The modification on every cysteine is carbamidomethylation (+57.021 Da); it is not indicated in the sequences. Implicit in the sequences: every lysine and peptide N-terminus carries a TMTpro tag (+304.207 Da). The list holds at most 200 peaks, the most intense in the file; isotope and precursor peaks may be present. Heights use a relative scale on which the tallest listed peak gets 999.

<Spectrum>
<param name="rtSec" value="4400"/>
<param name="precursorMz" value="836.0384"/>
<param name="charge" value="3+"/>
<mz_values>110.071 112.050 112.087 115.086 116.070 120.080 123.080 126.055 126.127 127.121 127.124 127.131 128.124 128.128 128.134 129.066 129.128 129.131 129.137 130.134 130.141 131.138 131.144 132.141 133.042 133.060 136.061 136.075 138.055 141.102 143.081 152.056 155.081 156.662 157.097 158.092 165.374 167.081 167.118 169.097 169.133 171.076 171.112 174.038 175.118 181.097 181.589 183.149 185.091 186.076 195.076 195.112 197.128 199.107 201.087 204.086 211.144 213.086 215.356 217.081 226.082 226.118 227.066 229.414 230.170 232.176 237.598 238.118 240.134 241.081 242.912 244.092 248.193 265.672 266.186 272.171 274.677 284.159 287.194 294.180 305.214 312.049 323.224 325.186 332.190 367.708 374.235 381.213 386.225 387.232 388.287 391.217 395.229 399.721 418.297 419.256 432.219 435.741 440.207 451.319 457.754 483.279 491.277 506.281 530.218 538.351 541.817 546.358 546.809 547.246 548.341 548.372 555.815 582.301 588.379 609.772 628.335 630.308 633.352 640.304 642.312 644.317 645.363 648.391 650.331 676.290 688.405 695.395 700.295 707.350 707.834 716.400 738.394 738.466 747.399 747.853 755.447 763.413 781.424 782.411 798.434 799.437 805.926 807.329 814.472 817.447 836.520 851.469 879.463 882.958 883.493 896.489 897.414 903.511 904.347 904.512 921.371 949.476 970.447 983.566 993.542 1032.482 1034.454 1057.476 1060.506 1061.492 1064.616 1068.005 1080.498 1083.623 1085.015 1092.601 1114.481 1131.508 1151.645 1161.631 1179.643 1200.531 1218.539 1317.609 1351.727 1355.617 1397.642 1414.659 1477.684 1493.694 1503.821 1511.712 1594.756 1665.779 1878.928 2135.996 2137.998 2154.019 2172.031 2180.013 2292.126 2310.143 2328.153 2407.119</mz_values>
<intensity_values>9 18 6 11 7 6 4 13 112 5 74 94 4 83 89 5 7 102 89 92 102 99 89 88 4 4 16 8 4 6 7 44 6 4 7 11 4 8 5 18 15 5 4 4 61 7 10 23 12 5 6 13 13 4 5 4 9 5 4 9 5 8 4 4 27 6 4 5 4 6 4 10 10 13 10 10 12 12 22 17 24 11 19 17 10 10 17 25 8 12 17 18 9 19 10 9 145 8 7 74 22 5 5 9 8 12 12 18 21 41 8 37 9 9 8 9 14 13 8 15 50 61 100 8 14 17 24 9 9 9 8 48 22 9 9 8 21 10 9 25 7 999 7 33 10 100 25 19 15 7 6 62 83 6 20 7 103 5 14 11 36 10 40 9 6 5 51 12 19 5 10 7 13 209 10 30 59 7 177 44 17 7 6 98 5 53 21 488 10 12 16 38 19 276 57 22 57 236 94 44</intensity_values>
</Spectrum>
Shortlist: {"S[+79.9663]RDAT[+79.9663]PPVSPINMEDQER": 0.99}
Mods: phosphorylation on S1 and phosphorylation on T5
Formula: C91[13C]7H163N27[15N]2O41P2S
Calculated mass: 2505.0933 Da
Precursor mass error: +0.0 ppm
Source protein: Transcription factor JunB (Junb, P09450)
Residues: 248-265
Organism: Mus musculus
Neutral mass: 2505.093 Da
Annotated peaks:
  175.118 y1
  432.219 y3
  547.246 y4
  676.290 y5
  807.329 y6
  921.371 y7
  1034.454 y8
  1131.508 y9
  1218.539 y10
  609.772 y10 2+
  1317.609 y11
  1414.659 y12
  707.834 y12 2+
  1511.712 y13
  158.092 y1-NH3
  530.218 y4-NH3
  904.347 y7-NH3
  1114.481 y9-NH3
  1200.531 y10-H2O
  1397.642 y12-NH3
  1493.694 y13-H2O
  747.853 y13-NH3 2+
  1594.756 y14-H3PO4
  1665.779 y15-H3PO4
  265.672 b2-H3PO4 2+
  645.363 b3-H3PO4
  716.400 b4-H3PO4
  897.414 b5-H3PO4
  284.159 internal PVS
  294.180 internal PPV
  325.186 internal PIN
  381.213 internal PPVS
  700.295 internal PINMED
  112.087 immonium R-NH3
  305.214 cleaved tag
  126.127 reporter
  127.121 reporter
  127.124 reporter
  127.131 reporter
  128.124 reporter
  128.128 reporter
  128.134 reporter
  129.128 reporter
  129.131 reporter
  129.137 reporter
  130.134 reporter
  130.141 reporter
  131.138 reporter
  131.144 reporter
  132.141 reporter

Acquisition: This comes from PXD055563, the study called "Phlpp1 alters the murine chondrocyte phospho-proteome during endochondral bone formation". The analysed material came from Mus musculus. The sample: material: chondrocytes; extract: phosphopeptide enriched (Fe-NTA); fraction: 01. Digest: trypsin. The spectra were recorded on Orbitrap Fusion Lumos.